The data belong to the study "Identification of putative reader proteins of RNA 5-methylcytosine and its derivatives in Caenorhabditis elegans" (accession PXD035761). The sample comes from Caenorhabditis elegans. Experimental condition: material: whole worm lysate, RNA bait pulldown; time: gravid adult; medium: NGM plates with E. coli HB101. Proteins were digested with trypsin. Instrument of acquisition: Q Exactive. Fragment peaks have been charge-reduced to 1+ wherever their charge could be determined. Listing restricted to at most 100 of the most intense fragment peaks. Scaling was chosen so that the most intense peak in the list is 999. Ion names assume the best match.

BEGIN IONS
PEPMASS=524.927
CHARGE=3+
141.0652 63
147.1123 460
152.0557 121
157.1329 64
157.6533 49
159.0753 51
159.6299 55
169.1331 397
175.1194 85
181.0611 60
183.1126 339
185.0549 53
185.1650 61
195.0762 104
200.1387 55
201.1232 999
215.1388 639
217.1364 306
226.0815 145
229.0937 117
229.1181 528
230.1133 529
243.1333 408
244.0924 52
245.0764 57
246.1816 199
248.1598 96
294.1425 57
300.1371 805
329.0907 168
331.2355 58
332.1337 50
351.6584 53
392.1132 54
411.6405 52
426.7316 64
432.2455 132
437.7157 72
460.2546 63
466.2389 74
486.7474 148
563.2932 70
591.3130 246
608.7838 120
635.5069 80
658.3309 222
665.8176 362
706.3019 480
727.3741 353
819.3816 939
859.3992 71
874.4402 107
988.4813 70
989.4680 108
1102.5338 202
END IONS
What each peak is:
- 147.1123: y1 +K
- 246.1816: y2 +V
- 432.2455: y4 +GE
- 727.3741: y7 +TGH
- 874.4402: y8 +F
- 988.4813: y9 +N
- 1102.5338: y10 +N
- 229.1181: b2 +ID
- 201.1232: a2
Ranking: {"IDLENNFTGHGEVK": 0.99}
Chemical formula: C68H105N19O24; Calculated monoisotopic mass: 1571.7580 Da; Backbone bonds with an ion: 8 of 13; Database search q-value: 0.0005; Protein: Fatty acid synthase (fasn-1, P91871); Location: 1366-1379; Species: Caenorhabditis elegans; Precursor neutral mass: 1571.759 Da; Stretches of unproven order: I1-D2, L3-E4, T8-H10, G11-E12